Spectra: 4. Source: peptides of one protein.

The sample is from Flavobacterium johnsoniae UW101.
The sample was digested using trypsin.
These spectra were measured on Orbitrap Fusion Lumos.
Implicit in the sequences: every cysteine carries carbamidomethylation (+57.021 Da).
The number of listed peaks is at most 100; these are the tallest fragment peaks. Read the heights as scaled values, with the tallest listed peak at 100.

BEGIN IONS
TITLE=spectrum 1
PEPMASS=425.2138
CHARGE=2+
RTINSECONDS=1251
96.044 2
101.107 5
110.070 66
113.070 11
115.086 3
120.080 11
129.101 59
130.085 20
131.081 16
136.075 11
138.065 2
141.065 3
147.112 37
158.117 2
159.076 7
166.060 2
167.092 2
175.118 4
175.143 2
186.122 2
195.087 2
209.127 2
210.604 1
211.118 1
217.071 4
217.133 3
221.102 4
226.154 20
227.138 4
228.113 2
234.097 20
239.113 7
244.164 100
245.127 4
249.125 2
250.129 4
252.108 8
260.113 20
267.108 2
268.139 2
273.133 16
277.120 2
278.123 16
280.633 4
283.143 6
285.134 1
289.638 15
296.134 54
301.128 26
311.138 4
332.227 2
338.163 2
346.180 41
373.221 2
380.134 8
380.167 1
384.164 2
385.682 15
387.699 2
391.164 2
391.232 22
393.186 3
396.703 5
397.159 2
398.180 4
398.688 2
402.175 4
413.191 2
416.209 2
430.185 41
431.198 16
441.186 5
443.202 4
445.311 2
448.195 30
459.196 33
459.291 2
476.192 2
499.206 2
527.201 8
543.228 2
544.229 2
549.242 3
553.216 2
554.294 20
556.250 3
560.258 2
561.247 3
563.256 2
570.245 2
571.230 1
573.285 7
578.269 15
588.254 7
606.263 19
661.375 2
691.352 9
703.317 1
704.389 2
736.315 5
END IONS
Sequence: GTHYFPK
Chance of being right: 0.99
Peak assignments:
- Imm-K, 101.107
- Imm-H, 110.070
- Imm-F, 120.080
- y1-H2O, 129.101
- y1-NH3, 130.085
- a2, 131.081
- Imm-Y, 136.075
- b2-H2O, 141.065
- y1, 147.112
- b2, 159.076
- int TH-CO, 211.118
- int FP-CO, 217.133
- int TH-H2O, 221.102
- y2-H2O, 226.154
- y2-NH3, 227.138
- int TH, 239.113
- y2, 244.164
- int FP, 245.127
- a3, 268.139
- int HY-CO, 273.133
- b3-H2O, 278.123
- int YF-CO, 283.143
- b3, 296.134
- int HY, 301.128
- int YF, 311.138
- y5²⁺, 346.180
- y3-H2O, 373.221
- int THY-H2O, 384.164
- y6-H2O²⁺, 387.699
- y3, 391.232
- y6²⁺, 396.703
- int THY, 402.175
- prec-H2O²⁺, 416.209
- a4, 431.198
- b4-H2O, 441.186
- int HYF, 448.195
- b4, 459.196
- int THYF, 549.242
- y4, 554.294
- a5, 578.269
- b5-H2O, 588.254
- b5, 606.263
- y5, 691.352
- b6, 703.317

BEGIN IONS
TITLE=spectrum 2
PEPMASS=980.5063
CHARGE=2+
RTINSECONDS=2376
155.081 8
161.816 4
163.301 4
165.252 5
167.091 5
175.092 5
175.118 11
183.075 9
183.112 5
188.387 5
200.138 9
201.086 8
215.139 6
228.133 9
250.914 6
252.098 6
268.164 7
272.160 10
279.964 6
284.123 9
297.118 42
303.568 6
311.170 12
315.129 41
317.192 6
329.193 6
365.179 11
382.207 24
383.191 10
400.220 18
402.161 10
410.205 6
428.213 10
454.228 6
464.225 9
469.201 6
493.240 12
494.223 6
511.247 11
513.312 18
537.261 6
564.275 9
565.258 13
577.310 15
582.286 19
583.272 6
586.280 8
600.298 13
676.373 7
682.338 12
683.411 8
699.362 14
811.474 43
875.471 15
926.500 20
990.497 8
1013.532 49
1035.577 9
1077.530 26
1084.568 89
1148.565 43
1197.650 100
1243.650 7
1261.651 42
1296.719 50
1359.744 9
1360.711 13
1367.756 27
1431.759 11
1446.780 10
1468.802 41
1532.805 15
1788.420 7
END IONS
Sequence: EANITAVIASDQAVIAM(ox)AR
Chance of being right: 0.99
Peak assignments:
- y1, 175.118
- b2-H2O, 183.075
- b2, 201.086
- int TAV, 272.160
- b3-H2O, 297.118
- b3, 315.129
- y3-CH4SO, 329.193
- a4, 400.220
- int ASDQ, 402.161
- b4-H2O, 410.205
- b4, 428.213
- y4, 464.225
- b5-H2O, 511.247
- y5-CH4SO, 513.312
- y5, 577.310
- b6-H2O, 582.286
- b6-NH3, 583.272
- b6, 600.298
- y6, 676.373
- b7-NH3, 682.338
- b7, 699.362
- y8-CH4SO, 811.474
- y8, 875.471
- y9-CH4SO, 926.500
- y9, 990.497
- y10-CH4SO, 1013.532
- y10, 1077.530
- y11-CH4SO, 1084.568
- y11, 1148.565
- y12-CH4SO, 1197.650
- y12-H2O, 1243.650
- y12, 1261.651
- y13-CH4SO, 1296.719
- y13, 1360.711
- y14-CH4SO, 1367.756
- y14, 1431.759
- y15-CH4SO, 1468.802
- y15, 1532.805

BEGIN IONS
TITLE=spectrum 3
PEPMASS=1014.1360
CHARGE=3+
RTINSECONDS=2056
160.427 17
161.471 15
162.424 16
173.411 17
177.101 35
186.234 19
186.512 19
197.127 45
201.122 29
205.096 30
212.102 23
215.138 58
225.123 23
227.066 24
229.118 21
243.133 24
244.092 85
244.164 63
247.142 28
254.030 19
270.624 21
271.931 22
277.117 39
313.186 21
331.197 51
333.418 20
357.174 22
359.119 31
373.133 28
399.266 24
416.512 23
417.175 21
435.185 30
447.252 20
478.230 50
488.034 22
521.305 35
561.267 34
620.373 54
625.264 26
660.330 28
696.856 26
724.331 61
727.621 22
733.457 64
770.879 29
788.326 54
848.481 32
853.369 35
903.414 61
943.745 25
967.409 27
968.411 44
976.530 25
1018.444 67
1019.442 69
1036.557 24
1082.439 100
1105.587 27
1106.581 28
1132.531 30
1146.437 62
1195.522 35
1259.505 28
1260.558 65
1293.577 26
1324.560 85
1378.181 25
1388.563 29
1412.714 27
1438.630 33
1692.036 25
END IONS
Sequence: KKYTVIDQETGFEIELDNEYM(ox)M(ox)SPK
Chance of being right: 0.99
Peak assignments:
- y2, 244.164
- y3-H2O, 313.186
- y3, 331.197
- int IDQ, 357.174
- int DNE, 359.119
- int DQE, 373.133
- int ETGF, 435.185
- y4, 478.230
- b4, 521.305
- y5-CH4SO, 561.267
- b5, 620.373
- y5, 625.264
- b12-H2O²⁺, 696.856
- y6-CH4SO, 724.331
- b6, 733.457
- y6, 788.326
- b7, 848.481
- y7-CH4SO, 853.369
- y8-CH4SO, 967.409
- y16²⁺, 968.411
- b8, 976.530
- y9-CH4SO, 1082.439
- b9, 1105.587
- b9 13C, 1106.581
- y9, 1146.437
- y10-CH4SO, 1195.522
- y21²⁺, 1260.558
- y11-CH4SO, 1324.560
- y11, 1388.563
- b24-H2O²⁺, 1438.630

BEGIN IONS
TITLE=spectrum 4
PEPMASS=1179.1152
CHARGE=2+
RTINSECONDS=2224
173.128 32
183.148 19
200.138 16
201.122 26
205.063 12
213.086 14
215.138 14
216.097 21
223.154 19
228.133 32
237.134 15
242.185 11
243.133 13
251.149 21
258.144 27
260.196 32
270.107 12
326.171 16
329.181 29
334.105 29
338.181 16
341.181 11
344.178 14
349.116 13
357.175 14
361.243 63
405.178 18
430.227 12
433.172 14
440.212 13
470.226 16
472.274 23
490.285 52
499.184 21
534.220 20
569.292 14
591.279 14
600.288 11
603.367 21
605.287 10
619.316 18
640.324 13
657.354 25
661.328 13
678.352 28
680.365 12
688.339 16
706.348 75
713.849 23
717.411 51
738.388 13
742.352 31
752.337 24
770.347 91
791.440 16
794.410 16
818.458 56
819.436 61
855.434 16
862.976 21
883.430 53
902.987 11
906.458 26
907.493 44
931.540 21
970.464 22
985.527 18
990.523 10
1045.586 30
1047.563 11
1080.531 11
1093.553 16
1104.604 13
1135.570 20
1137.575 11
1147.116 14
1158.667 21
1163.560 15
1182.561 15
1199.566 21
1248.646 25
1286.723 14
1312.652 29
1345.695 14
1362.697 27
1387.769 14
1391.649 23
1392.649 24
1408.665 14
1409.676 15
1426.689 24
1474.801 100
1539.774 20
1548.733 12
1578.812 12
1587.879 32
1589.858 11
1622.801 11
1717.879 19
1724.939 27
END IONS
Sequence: SIGM(ox)EVHISTQLNITNIETIK
Chance of being right: 0.99
Peak assignments:
- a2, 173.128
- int LN-CO, 200.138
- b2, 201.122
- int GM(ox), 205.063
- int IT, 215.138
- int TN, 216.097
- int HI-CO, 223.154
- int LN, 228.133
- int VH, 237.134
- y2-H2O, 242.185
- int IE, 243.133
- int HI, 251.149
- b3, 258.144
- y2, 260.196
- int IET-H2O, 326.171
- int NIT, 329.181
- int GM(ox)E, 334.105
- int HIS, 338.181
- b4-CH4SO, 341.181
- int IET, 344.178
- int NIE, 357.175
- y3, 361.243
- b4, 405.178
- int ISTQ, 430.227
- int GM(ox)EV, 433.172
- b5-CH4SO, 470.226
- y4-H2O, 472.274
- y4, 490.285
- b5, 534.220
- b6-CH4SO, 569.292
- b11-H2O²⁺, 591.279
- b11²⁺, 600.288
- y5, 603.367
- b7-CH4SO, 706.348
- b13²⁺, 713.849
- y6, 717.411
- a7, 742.352
- b7-H2O, 752.337
- b7, 770.347
- y7, 818.458
- b8-CH4SO, 819.436
- a8, 855.434
- y15²⁺, 862.976
- b8, 883.430
- b9-CH4SO, 906.458
- y8, 931.540
- b9, 970.464
- y9, 1045.586
- b11-CH4SO, 1135.570
- prec-CH4SO²⁺, 1147.116
- y10, 1158.667
- b11, 1199.566
- b12-CH4SO, 1248.646
- y11, 1286.723
- b12, 1312.652
- b13-CH4SO, 1362.697
- y12, 1387.769
- b13-NH3, 1409.676
- b13, 1426.689
- y13, 1474.801
- b14, 1539.774
- y14, 1587.879
- b15-H2O, 1622.801
- y15, 1724.939

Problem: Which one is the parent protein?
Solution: Predicted collagenase (Porphyromonas type) MEROPS family U32 (Fjoh_0903, A5FLH8).

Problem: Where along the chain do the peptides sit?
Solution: EANITAVIASDQAVIAMAR (91-109), SIGMEVHISTQLNITNIETIK (110-130), KKYTVIDQETGFEIELDNEYMMSPK (210-234), GTHYFPK (335-341).

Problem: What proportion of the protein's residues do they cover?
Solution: They cover 17% of the protein, 72 of its 413 residues.